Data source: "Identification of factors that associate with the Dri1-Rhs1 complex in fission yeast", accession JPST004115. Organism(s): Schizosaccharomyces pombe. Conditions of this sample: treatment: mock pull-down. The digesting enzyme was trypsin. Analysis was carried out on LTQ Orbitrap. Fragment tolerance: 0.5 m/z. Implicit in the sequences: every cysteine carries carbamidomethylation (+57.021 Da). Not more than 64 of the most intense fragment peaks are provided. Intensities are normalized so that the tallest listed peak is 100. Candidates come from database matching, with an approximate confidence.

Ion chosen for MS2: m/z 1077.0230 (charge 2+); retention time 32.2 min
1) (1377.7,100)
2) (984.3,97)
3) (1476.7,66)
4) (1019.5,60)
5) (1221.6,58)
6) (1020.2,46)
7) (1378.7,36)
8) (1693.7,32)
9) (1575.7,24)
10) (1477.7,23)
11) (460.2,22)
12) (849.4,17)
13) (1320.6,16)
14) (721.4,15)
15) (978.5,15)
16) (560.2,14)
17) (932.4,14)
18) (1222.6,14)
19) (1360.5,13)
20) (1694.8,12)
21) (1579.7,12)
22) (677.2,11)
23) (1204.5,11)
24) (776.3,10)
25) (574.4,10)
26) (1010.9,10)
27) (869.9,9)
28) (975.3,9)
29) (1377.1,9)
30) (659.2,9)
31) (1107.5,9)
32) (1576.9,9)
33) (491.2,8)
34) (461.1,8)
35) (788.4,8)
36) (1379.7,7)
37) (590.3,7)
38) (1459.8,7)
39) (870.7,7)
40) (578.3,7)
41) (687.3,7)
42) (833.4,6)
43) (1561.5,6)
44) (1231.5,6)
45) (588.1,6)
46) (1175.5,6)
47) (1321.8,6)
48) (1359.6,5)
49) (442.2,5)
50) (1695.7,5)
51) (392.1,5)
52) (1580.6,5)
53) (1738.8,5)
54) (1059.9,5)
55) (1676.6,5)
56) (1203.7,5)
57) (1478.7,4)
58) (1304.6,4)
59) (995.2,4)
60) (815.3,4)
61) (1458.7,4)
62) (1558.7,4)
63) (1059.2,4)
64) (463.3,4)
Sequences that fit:
1) DAPMYVVGVNEEKFNPSEK, 99%
PTMs: none
Formula: C95H145N23O32S
Theoretical neutral mass: 2152.0147 Da
Bonds covered: 14 of 18
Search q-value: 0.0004
Residues whose order the peaks leave open: P3-M4, P16-K19
Fragment annotation:
1) (1377.7,100) y12
2) (984.3,97) y17++
3) (1476.7,66) y13
4) (1019.5,60) y18++
5) (1221.6,58) y10
6) (1020.2,46) ?
7) (1378.7,36) y12 iso1
8) (1693.7,32) b15
9) (1575.7,24) y14
10) (1477.7,23) y13 iso1
11) (460.2,22) y4
12) (849.4,17) y7
13) (1320.6,16) y11
14) (721.4,15) y6
15) (978.5,15) y8
16) (560.2,14) b5-H2O
17) (932.4,14) b9
18) (1222.6,14) y10 iso1
19) (1360.5,13) y12-NH3
20) (1694.8,12) b15 iso1
21) (1579.7,12) b14
22) (677.2,11) b6
23) (1204.5,11) y10-NH3
24) (776.3,10) b7
25) (574.4,10) y5
26) (1010.9,10) ?
27) (869.9,9) y15++
28) (975.3,9) ?
29) (1377.1,9) ?
30) (659.2,9) b6-H2O
31) (1107.5,9) y9
32) (1576.9,9) y14 iso1
33) (491.2,8) ?
34) (461.1,8) y4 iso1
35) (788.4,8) y14++
36) (1379.7,7) ?
37) (590.3,7) ?
38) (1459.8,7) y13-NH3
39) (870.7,7) ?
40) (578.3,7) b5
41) (687.3,7) ?
42) (833.4,6) b8
43) (1561.5,6) ?
44) (1231.5,6) ?
45) (588.1,6) ?
46) (1175.5,6) b11
47) (1321.8,6) y11 iso1
48) (1359.6,5) y12-H2O
49) (442.2,5) y4-H2O
50) (1695.7,5) ?
51) (392.1,5) ?
52) (1580.6,5) b14 iso1
53) (1738.8,5) y15
54) (1059.9,5) ?
55) (1676.6,5) b15-NH3
56) (1203.7,5) y10-H2O
57) (1478.7,4) ?
58) (1304.6,4) b12
59) (995.2,4) ?
60) (815.3,4) b8-H2O
61) (1458.7,4) y13-H2O
62) (1558.7,4) y14-NH3
63) (1059.2,4) ?
64) (463.3,4) ?